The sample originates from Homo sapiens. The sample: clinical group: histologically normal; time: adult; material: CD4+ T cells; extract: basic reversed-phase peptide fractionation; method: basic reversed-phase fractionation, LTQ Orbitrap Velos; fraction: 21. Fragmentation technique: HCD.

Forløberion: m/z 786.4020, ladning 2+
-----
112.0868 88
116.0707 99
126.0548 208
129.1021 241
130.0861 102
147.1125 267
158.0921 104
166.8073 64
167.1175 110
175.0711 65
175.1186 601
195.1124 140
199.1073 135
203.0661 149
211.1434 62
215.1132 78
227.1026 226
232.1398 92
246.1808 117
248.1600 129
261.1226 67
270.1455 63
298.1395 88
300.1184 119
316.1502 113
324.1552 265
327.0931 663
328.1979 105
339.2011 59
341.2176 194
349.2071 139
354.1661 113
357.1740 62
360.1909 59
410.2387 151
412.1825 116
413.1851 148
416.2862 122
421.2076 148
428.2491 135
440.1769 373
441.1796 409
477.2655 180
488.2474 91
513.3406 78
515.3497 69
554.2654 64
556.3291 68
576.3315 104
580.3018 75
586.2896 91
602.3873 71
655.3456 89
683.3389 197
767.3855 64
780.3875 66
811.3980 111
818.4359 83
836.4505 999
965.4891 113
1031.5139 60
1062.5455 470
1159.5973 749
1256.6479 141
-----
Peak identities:
ion	m/z
y1-H2O	129.1021
y1-NH3	130.0861
y1	147.1125
a2	175.0711
b2	203.0661
y2	248.1600
b3-H2O	298.1395
b3	316.1502
internal-PPE	324.1552
y3	349.2071
internal-PYV	360.1909
internal-PPPE	421.2076
y4	477.2655
internal-PYVQ	488.2474
y5	576.3315
y10 2+	580.3018
internal-PEPYV	586.2896
internal-PPEPYV	683.3389
y7-H2O	818.4359
y7	836.4505
y8	965.4891
y9	1062.5455
y10	1159.5973
y11	1256.6479
Assignment: SDLPPPEPYVQTTK
Confidence: near certain, 99%
Modifications: none; Elemental formula: C71H110N16O24; Calculated monoisotopic mass: 1570.7879 Da; Precursor mass error: +1.0 ppm; Matched intensity: 47%; Protein: WAS/WASL-interacting protein family member 1 (WIPF1, O43516); Protein's organism: Homo sapiens; Observed mass: 1570.789 Da